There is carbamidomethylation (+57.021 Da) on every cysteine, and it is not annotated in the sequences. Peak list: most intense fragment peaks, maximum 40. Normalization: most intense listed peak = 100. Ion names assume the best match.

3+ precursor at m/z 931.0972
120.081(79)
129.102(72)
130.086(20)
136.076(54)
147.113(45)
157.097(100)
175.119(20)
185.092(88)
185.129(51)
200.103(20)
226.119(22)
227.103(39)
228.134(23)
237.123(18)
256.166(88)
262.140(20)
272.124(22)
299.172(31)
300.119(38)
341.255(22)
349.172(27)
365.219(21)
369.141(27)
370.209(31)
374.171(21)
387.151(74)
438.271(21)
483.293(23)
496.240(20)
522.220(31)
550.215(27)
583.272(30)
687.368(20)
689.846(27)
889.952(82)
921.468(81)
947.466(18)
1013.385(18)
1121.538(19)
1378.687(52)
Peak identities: 120.08 [imm(F)], 129.10 [y1-H2O], 130.09 [y1-NH3], 136.08 [imm(Y)], 147.11 [y1], 157.10 [a2], 185.09 [b2], 226.12 [internal-PQ], 227.10 [internal-PE], 228.13 [internal-LN], 262.14 [y2], 272.12 [b3], 300.12 [internal-PSD], 349.17 [y3], 369.14 [b4-H2O], 374.17 [internal-PEF], 387.15 [b4], 496.24 [y4], 522.22 [a5], 550.22 [b5], 583.27 [y5], 889.95 [y15++], 921.47 [y8], 947.47 [y16++], 1013.39 [b9], 1121.54 [y19++]
Possible peptides: {"SPSDYSNFDPEFLNEKPQLSFSDK": "99%"}
Monoisotopic mass: 2790.2661 Da
Cleavages seen: 12 of 23
Species: Mus musculus
Another precursor seems to contribute: LAALNPESNTSGLDIFAK [z=2] - 185.13 [b2], 256.17 [b3], 365.22 [y3], 483.29 [b5], 1378.69 [y13]

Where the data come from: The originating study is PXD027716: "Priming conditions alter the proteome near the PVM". This sample is of Mus musculus origin. Sample conditions: strain: T. gondii ME49 expressing GFP and luciferase; material: bone marrow-derived dendritic cells; treatment: Toxoplasma gondii infection; time: 2 h post-infection. The protein sample was treated with trypsin for digestion. Data were collected with HCD fragmentation on Q Exactive HF.